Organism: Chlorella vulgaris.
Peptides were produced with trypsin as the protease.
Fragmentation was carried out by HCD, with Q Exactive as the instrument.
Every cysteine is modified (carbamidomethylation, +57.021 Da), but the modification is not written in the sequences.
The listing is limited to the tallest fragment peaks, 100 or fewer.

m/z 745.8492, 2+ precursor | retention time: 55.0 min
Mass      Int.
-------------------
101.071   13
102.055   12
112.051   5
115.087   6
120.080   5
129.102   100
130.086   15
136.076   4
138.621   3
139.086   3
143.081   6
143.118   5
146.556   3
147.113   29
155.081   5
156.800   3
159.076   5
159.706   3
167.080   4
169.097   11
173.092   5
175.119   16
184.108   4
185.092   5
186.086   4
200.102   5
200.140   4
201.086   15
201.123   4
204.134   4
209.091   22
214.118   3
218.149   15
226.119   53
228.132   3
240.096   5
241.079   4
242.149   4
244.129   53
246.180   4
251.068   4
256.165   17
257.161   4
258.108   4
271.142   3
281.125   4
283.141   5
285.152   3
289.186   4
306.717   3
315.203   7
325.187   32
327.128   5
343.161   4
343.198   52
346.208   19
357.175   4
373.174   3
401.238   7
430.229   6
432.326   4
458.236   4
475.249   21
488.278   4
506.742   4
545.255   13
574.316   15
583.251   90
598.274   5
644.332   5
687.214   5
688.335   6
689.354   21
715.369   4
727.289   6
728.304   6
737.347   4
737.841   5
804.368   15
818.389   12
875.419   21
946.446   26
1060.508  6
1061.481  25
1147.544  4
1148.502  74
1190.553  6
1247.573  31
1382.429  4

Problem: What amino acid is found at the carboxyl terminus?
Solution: K (lysine).

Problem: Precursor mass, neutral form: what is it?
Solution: Take the m/z, subtract 1.00728, multiply what remains by 2, and you get 1489.684 Da.

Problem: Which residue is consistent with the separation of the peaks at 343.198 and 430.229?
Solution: For a gap of 87.031, the match is serine (S), with residue mass 87.032.

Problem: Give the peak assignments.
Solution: 147.11 [y1 +K] | 218.15 [y2 +A] | 289.19 [y3 +A] | 346.21 [y4 +G] | 475.25 [y5 +E] | 574.32 [y6 +V] | 804.37 [y8 +DD] | 875.42 [y9 +A] | 946.45 [y10 +A] | 1061.48 [y11 +N[Deamidated]] | 1148.50 [y12 +S] | 1247.57 [y13 +V] | 688.34 [y14(2+) +K] | 244.13 [b2 +DK] | 343.20 [b3 +V] | 430.23 [b4 +S] | 545.26 [b5 +N[Deamidated]] | 129.10 [y1-H2O] | 130.09 [y1-NH3] | 200.14 [y2-H2O] | 201.12 [y2-NH3] | 226.12 [b2-H2O] | 325.19 [b3-H2O] | 598.27 [b6-H2O] | 315.20 [a3] | 115.09 [internal AA-CO] | 143.08 [internal AA] | 200.10 [internal GAA] | 258.11 [internal N[Deamidated]AA] | 357.18 [internal VEGA] | 102.06 [Imm-E]

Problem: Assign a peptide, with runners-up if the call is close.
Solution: DKVSN[Deamidated]AADDVEGAAK - 99%

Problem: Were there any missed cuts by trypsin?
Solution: 1 missed, following K2.